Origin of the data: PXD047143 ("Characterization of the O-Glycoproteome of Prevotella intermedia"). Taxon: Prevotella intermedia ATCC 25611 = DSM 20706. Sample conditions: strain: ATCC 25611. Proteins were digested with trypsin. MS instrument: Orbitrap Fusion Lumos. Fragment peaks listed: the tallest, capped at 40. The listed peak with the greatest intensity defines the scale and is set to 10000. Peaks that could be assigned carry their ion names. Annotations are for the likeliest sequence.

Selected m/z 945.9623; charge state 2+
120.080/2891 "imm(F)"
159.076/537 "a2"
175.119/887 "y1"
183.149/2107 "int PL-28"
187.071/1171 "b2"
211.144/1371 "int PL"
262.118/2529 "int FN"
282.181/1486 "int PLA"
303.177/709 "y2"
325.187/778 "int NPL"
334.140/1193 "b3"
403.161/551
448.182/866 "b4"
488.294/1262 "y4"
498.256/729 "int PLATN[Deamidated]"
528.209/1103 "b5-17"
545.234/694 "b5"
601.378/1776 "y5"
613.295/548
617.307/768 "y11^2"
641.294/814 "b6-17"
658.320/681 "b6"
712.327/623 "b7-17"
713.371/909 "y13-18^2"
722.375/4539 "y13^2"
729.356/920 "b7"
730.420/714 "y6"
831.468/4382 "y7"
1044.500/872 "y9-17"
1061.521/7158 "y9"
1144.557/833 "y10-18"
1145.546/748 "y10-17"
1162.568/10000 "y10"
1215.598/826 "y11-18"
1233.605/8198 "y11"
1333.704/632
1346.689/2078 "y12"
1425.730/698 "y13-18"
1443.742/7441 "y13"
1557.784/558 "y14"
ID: GEFNPLATN[Deamidated]DTELGKQR (75%); else other (25%)